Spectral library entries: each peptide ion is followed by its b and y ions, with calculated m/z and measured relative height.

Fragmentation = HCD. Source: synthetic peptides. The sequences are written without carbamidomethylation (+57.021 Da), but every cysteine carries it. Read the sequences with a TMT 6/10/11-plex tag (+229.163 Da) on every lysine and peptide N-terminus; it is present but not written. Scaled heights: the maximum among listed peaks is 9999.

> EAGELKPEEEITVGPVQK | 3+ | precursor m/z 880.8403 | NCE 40
- 757.477:9999 y5
- 616.314:9398 b4
- 376.276:7402 y1
- 785.922:7201 b10++
- 504.334:6699 y2
- 359.213:5800 b1
- 700.456:5297 y4
- 729.398:4599 b5
- 543.832:4499 b6++
- 721.401:3701 b9++
- 856.545:2700 y6
- 1086.656:2700 b6
- 842.464:2600 b11++
- 430.250:2400 b2
- 957.593:2099 y7
- 656.879:1899 b8++
- 487.271:1700 b3
- 603.403:1400 y3
- 892.988:1300 b12++
- 1554.858:900 y12
- 600.363:800 y9++
- 1070.677:700 y8
- 1570.836:600 b10
- 956.561:500 y13++
- 1441.794:500 b9
- 971.033:400 b14++
- 592.358:300 b7++
- 942.522:300 b13++
- 1199.720:300 y9
- 1312.751:300 b8
- 1683.921:300 b11
- 350.731:200 y4++
- 1328.762:200 y10
- 302.205:100 y3++
- 379.242:100 y5++

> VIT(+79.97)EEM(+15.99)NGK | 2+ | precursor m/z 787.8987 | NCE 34
- 329.239:9999 b1
- 442.323:6298 b2
- 433.297:6098 y2
- 376.276:1700 y1
- 547.340:1600 y3
- 952.461:1200 y6
- 694.376:900 y4
- 823.418:900 y5
- 752.379:600 b4
- 881.422:600 b5
- 623.337:200 b3

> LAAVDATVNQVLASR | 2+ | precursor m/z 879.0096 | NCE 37
- 1058.595:9999 y10
- 343.254:8598 b1
- 414.291:7299 b2
- 699.424:7201 b5
- 485.328:7099 b3
- 1414.765:7001 y14
- 1173.622:4899 y11
- 175.119:4199 y1
- 1343.728:4199 y13
- 584.397:3601 b4
- 1272.691:3200 y12
- 770.461:2500 b6
- 987.558:1800 y9
- 970.577:1600 b8
- 446.272:1400 y4
- 886.510:1400 y8
- 787.442:1300 y7
- 1084.620:1200 b9
- 1212.679:1200 b10
- 333.188:1000 y3
- 673.399:800 y6
- 1311.747:800 b11
- 545.341:700 y5
- 262.151:600 y2
- 1424.831:500 b12

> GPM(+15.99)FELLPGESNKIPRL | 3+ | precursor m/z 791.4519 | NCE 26
- 670.398:9999 y10++
- 528.840:5000 y7++
- 807.391:2500 b5
- 1339.790:2500 y10

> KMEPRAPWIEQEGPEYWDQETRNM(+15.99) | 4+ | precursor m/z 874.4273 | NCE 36
- 1006.045:9999 b13++
- 848.984:9472 b10++
- 671.033:8422 b13+++
- 977.535:7499 b12++
- 609.011:6313 b11+++
- 566.325:6054 b10+++
- 909.373:6054 y7
- 1119.093:6054 b15++
- 652.026:5263 b12+++
- 913.013:5131 b11++
- 727.921:4868 b8++
- 537.245:4736 y4
- 794.346:4604 y6
- 847.511:4604 b3
- 784.463:4211 b9++
- 1095.452:3684 y8
- 746.398:2895 b15+++
- 424.259:2763 b3++
- 666.288:2763 y5
- 587.428:1710 b1
- 436.197:1578 y3
- 523.311:1578 b9+++
- 1200.625:1448 b16++
- 166.053:1316 y1
- 550.836:1316 b5++
- 1258.516:1316 y9
- 280.096:1184 y2
- 485.616:1184 b8+++
- 1110.552:1184 b23+++
- 586.355:921 b6++
- 703.384:921 b14+++
- 718.469:921 b2
- 294.218:526 b1++
- 548.230:526 y8++
- 742.809:526 y11++
- 1054.572:526 b14++
- 423.590:395 b7+++
- 634.881:395 b7++
- 359.738:263 b2++
- 367.560:263 b5+++

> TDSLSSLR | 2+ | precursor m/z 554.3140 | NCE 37
- 175.119:9999 y1
- 662.383:4499 y6
- 820.425:4399 b6
- 446.245:3300 b2
- 733.393:2600 b5
- 533.277:2400 b3
- 933.509:2199 b7
- 646.361:1700 b4
- 777.410:1300 y7
- 288.203:700 y2
- 331.218:600 b1

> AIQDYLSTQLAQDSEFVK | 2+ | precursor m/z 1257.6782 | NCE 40
- 657.377:9999 b4
- 376.276:5800 y1
- 301.207:5698 b1
- 820.440:4399 b5
- 414.291:3501 b2
- 838.487:3200 y5
- 933.524:3000 b6
- 475.344:2099 y2
- 622.413:2099 y3
- 542.350:1999 b3
- 1249.663:1600 b9
- 1020.556:1500 b7
- 1152.610:1400 y8
- 953.514:1100 y6
- 1265.694:800 y9
- 1081.573:700 y7
- 751.455:600 y4
- 1121.604:600 b8
- 1362.747:600 b10
- 1433.784:400 b11
- 1393.752:300 y10
- 1581.832:300 y12
- 1494.800:200 y11
- 1676.869:200 b13
- 1694.916:200 y13
- 1857.980:200 y14

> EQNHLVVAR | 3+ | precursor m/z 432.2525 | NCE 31
- 444.293:9999 y4
- 601.314:8598 b3
- 557.377:6201 y5
- 369.690:3601 b4++
- 175.119:3000 y1
- 345.224:2300 y3
- 487.271:2199 b2
- 738.373:1700 b4
- 359.213:1200 b1
- 426.232:1000 b5++
- 347.722:600 y6++
- 246.156:500 y2
- 475.766:400 b6++
- 694.436:300 y6
- 808.479:200 y7

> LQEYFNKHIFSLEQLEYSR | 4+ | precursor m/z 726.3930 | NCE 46
- 600.355:9999 b3
- 471.313:5400 b2
- 343.254:4299 b1
- 763.419:4099 b4
- 175.119:2800 y1
- 691.398:2500 b7++
- 425.214:2099 y3
- 910.487:1600 b5
- 1024.530:1400 b6
- 554.257:1200 y4
- 667.341:1000 y5
- 262.151:900 y2
- 795.400:700 y6
- 924.442:700 y7
- 759.927:600 b8++
- 1124.558:500 y9
- 1271.627:500 y10
- 1037.526:400 y8
- 816.469:100 b9++

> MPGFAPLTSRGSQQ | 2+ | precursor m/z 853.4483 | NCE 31
- 361.211:9999 b1
- 1345.686:5698 y13
- 973.506:1899 y9
- 733.390:1500 b5
- 673.347:1200 y13++
- 662.353:900 b4
- 1044.543:800 y10
- 780.414:700 b13++
- 644.358:500 b10++
- 515.285:300 b3
- 763.369:300 y7
- 943.527:300 b7
- 1248.633:300 y12
- 147.076:200 y1
- 458.263:200 b2
- 716.384:200 b12++
- 1191.612:200 y11
- 487.257:100 y9++
- 672.868:100 b11++
- 830.443:100 b6

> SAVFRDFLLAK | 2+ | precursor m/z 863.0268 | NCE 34
- 376.276:9999 y1
- 820.549:7499 y5
- 905.504:7099 b6
- 447.313:6098 y2
- 560.397:3401 y3
- 487.308:2400 b3
- 935.576:2400 y6
- 790.477:2300 b5
- 388.239:2099 b2
- 675.393:2099 b10++
- 1349.778:1700 b10
- 673.481:1600 y4
- 1278.741:1600 b9
- 317.202:1200 b1
- 639.874:1200 b9++
- 704.929:1200 y10++
- 634.376:1000 b4
- 669.411:1000 y9++
- 619.877:900 y8++
- 1165.657:700 b8
- 1052.573:600 b7
- 1238.746:600 y8
- 546.342:500 y7++

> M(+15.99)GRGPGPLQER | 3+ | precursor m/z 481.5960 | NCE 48
- 175.119:9999 y1
- 533.791:4699 y10++
- 699.378:4099 y6
- 642.357:3999 y5
- 432.220:2700 y3
- 545.304:2600 y4
- 853.453:2600 y8
- 796.431:1999 y7
- 304.162:1300 y2
- 401.216:1200 b6++
- 321.682:1100 y5++
- 398.719:1100 y7++
- 505.281:700 y9++
- 427.230:300 y8++
- 295.668:200 b3++
- 377.206:200 b1
- 434.227:200 b2
- 1066.575:200 y10
- 350.193:100 y6++
- 506.284:100 b8++

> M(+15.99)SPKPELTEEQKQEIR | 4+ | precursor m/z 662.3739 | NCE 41
- 288.203:9999 y2
- 728.419:8134 y14+++
- 175.119:7201 y1
- 864.970:6264 y12++
- 757.430:3601 y15+++
- 580.335:2400 y7++
- 751.922:2134 y10++
- 515.814:1999 y6++
- 459.778:1333 b4++
- 1728.933:1333 y12
- 545.304:1200 y4
- 695.380:1067 y9++
- 417.246:800 y3
- 572.825:800 b6++
- 744.413:800 b9++
- 377.206:666 b1
- 644.857:666 y8++
- 1288.706:666 y8
- 1389.754:666 y9
- 464.238:533 b2
- 816.444:533 y11++
- 902.562:533 y5
- 1030.621:533 y6
- 1159.663:533 y7
- 696.068:400 y13+++
- 701.397:400 b12+++
- 1502.838:400 y10
- 451.785:267 y5++
- 629.367:267 b7++
- 1092.125:267 y14++
- 787.098:133 b14+++